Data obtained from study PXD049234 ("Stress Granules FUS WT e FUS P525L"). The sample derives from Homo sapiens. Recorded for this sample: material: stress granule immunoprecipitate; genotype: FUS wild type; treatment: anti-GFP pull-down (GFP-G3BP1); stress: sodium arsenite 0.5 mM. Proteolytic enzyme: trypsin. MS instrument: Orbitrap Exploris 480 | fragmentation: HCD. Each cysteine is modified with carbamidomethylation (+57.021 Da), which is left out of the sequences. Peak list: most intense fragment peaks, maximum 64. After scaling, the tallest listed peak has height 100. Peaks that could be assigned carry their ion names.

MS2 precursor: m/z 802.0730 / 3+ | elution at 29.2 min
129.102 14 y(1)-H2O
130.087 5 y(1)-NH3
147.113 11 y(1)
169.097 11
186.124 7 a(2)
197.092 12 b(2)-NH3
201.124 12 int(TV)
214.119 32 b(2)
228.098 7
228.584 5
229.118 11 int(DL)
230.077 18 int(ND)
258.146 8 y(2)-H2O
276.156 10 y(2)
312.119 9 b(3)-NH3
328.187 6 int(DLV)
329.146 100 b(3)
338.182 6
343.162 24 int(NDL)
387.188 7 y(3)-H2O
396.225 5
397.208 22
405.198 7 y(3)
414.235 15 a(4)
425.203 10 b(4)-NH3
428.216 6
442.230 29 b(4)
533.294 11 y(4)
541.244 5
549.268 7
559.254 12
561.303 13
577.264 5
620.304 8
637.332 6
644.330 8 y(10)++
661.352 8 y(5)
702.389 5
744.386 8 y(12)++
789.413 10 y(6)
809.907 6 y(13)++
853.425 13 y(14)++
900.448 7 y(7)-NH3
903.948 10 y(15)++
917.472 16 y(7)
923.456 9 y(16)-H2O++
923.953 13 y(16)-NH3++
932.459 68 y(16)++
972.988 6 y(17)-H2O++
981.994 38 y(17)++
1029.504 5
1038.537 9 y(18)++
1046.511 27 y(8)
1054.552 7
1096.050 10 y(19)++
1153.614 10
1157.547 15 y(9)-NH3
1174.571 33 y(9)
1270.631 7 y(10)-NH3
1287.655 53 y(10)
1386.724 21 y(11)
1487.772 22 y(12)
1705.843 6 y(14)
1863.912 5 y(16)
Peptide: VNDLVGTSMTVLQEQQQKEEK, 0.99
Mods: none
Monoisotopic mass: 2403.1952 Da
Precursor error: +0.8 ppm
Share of listed intensity explained: 84%
Organism: Homo sapiens
Neutral mass: 2403.197 Da